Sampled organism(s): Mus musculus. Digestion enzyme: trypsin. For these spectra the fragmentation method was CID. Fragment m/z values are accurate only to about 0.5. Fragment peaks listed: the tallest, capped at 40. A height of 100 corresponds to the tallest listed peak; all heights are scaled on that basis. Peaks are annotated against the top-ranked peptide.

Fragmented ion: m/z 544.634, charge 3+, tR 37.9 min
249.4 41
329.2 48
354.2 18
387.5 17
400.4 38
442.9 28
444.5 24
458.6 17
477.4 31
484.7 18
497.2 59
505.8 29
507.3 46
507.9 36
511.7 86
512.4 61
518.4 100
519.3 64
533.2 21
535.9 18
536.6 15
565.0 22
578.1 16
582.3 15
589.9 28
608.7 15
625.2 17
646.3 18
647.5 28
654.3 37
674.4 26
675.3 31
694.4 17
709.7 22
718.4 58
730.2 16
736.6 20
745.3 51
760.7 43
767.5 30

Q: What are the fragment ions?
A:
  354.2 y3 +SNK(+6.02)
  582.3 y5 +LD
  745.3 y6 +Y
  654.3 y11^2
  718.4 y12^2 +Q
  511.7 y13^3 +P
  646.3 b6
  444.5 b8^2 +QL
  674.4 b12-H2O^2

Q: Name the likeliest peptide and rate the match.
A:
- VPQAIHQLYLDSNK(+6.02) | 99%

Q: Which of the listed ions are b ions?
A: b6 and b8.

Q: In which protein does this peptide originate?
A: Prolargin (Prelp, Q9JK53), residues 236 to 249.

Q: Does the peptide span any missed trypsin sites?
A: No site was missed.